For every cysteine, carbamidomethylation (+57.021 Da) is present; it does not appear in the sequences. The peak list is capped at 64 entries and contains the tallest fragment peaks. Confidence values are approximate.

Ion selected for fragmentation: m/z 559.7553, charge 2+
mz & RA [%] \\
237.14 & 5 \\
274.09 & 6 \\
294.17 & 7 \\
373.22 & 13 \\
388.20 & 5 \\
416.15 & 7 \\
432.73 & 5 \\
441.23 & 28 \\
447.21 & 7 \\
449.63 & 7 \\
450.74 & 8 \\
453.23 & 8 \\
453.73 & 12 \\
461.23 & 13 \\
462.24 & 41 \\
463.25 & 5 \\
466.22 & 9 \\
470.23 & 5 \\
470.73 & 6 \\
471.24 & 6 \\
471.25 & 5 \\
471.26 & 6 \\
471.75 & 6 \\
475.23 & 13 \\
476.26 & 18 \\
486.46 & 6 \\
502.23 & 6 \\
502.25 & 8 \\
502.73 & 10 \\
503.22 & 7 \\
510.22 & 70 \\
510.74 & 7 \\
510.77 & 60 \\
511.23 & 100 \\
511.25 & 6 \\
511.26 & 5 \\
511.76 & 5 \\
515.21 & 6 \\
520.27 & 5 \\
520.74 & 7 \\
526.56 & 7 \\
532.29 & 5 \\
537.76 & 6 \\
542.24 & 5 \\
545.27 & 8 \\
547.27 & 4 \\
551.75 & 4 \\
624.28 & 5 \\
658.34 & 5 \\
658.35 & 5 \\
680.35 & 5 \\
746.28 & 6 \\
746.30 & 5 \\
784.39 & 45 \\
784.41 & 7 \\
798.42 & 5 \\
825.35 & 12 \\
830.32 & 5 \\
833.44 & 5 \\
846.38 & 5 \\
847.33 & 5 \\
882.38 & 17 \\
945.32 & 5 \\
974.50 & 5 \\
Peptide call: VHGS(ph)LGDTPR
Confidence: very strong
Also possible: none close
Chemical formula: C43H72N15O18P
Theoretical neutral mass: 1117.4917 Da
Precursor error: +3.8 ppm
Cleavages seen: 7 of 9
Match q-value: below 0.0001
Taxon: Homo sapiens
Neutral mass: 1117.496 Da
Labelled peaks: 373.22 y3, 545.27 y5, 658.35 y6, 825.35 y7, 882.38 y8, 510.22 y9 2+, 237.14 b2, 746.28 b7, 847.33 b8, 470.23 y4-H2O, 784.39 y8-H3PO4, 461.23 y9-H3PO4 2+, 476.26 b5-H3PO4, 510.77 prec-H3PO4 2+

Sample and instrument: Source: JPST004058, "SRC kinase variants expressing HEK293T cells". Source organism: Homo sapiens. Sample details: strain: HEK293T; material: cell lysate; extract: TiO2 phosphopeptide enrichment. The digestion used trypsin.